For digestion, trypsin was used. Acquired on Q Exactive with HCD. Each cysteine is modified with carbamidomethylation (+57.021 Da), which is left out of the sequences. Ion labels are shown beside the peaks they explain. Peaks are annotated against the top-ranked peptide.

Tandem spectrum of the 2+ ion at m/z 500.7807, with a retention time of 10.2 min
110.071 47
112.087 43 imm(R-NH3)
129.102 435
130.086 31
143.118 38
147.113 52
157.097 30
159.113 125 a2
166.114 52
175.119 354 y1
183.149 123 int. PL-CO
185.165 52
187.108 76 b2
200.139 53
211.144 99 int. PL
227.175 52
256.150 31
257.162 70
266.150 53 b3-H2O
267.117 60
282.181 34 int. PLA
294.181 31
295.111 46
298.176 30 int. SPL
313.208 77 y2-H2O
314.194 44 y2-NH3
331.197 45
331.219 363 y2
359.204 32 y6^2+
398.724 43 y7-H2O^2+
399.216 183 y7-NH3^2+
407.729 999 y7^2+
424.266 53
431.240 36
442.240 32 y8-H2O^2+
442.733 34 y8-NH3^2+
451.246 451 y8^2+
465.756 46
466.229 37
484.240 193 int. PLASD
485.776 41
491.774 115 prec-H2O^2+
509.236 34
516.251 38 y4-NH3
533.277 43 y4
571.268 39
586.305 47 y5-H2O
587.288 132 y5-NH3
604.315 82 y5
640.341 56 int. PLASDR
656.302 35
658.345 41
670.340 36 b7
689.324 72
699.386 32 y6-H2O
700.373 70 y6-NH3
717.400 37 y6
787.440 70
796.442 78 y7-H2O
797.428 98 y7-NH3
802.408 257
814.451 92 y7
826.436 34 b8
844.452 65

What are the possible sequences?
VSPLASDRR (confidence 0.99)

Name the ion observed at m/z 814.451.
m/z 814.451: y7, the last 7 residues (PLASDRR), charge 1+.

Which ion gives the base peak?
The m/z 407.729 peak is y7^2+, meaning the last 7 residues (PLASDRR), charge 2+.